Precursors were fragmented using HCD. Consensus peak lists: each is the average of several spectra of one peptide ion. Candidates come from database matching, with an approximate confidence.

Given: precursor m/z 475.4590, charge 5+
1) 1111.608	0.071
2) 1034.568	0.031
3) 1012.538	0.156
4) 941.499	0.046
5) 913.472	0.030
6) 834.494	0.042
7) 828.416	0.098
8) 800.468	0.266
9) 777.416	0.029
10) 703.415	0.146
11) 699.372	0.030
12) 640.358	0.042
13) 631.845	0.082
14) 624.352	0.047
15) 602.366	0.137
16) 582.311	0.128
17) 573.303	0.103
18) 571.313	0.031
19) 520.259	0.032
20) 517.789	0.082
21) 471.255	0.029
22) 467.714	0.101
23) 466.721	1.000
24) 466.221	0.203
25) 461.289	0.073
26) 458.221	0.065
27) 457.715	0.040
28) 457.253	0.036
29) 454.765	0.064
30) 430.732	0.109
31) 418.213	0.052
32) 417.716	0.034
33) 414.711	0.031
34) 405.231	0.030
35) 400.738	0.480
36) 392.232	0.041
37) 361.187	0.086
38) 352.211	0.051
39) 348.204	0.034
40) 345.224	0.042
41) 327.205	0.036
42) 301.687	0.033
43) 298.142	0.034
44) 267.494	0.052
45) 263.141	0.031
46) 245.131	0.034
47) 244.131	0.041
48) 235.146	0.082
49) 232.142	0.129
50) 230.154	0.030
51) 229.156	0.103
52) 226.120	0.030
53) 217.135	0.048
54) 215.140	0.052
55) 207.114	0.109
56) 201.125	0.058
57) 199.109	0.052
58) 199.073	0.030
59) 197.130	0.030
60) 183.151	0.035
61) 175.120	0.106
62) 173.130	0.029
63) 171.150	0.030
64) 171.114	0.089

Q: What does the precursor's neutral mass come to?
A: Neutral mass = 5 × (m/z − 1.00728) = 2372.259 Da.

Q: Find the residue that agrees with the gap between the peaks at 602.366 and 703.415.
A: The interval measures 101.049 and matches threonine (T), residue mass 101.048.

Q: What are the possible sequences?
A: VKDDLQELAVVESFPTKIEGR (0.99)

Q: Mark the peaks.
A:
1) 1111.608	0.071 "b10"
2) 1034.568	0.031 "y9"
3) 1012.538	0.156 "b9"
4) 941.499	0.046 "b8"
5) 913.472	0.030 "unknown"
6) 834.494	0.042 "unknown"
7) 828.416	0.098 "b7"
8) 800.468	0.266 "y7"
9) 777.416	0.029 "unknown"
10) 703.415	0.146 "y6"
11) 699.372	0.030 "b6"
12) 640.358	0.042 "unknown"
13) 631.845	0.082 "y11 2+"
14) 624.352	0.047 "unknown"
15) 602.366	0.137 "y5"
16) 582.311	0.128 "y10 2+"
17) 573.303	0.103 "y10-H2O 2+"
18) 571.313	0.031 "b5"
19) 520.259	0.032 "unknown"
20) 517.789	0.082 "y9 2+"
21) 471.255	0.029 "b8 2+"
22) 467.714	0.101 "unknown"
23) 466.721	1.000 "unknown"
24) 466.221	0.203 "unknown"
25) 461.289	0.073 "unknown"
26) 458.221	0.065 "unknown"
27) 457.715	0.040 "unknown"
28) 457.253	0.036 "unknown"
29) 454.765	0.064 "unknown"
30) 430.732	0.109 "unknown"
31) 418.213	0.052 "unknown"
32) 417.716	0.034 "unknown"
33) 414.711	0.031 "b7 2+"
34) 405.231	0.030 "unknown"
35) 400.738	0.480 "y7 2+"
36) 392.232	0.041 "unknown"
37) 361.187	0.086 "y3"
38) 352.211	0.051 "y6 2+"
39) 348.204	0.034 "unknown"
40) 345.224	0.042 "unknown"
41) 327.205	0.036 "internal PTK"
42) 301.687	0.033 "y5 2+"
43) 298.142	0.034 "unknown"
44) 267.494	0.052 "y7 3+"
45) 263.141	0.031 "unknown"
46) 245.131	0.034 "internal FP"
47) 244.131	0.041 "internal KD"
48) 235.146	0.082 "y6 3+"
49) 232.142	0.129 "y2"
50) 230.154	0.030 "internal TK"
51) 229.156	0.103 "unknown"
52) 226.120	0.030 "unknown"
53) 217.135	0.048 "internal FP-CO"
54) 215.140	0.052 "unknown"
55) 207.114	0.109 "unknown"
56) 201.125	0.058 "unknown"
57) 199.109	0.052 "internal PT"
58) 199.073	0.030 "unknown"
59) 197.130	0.030 "unknown"
60) 183.151	0.035 "unknown"
61) 175.120	0.106 "y1"
62) 173.130	0.029 "unknown"
63) 171.150	0.030 "unknown"
64) 171.114	0.089 "internal AV"

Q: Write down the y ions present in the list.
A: y1, y2, y3, y5, y6, y7, y9, y10 and y11.

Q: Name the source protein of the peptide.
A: Translation initiation factor IF-3 (infC, P0A707), residues 148 to 168.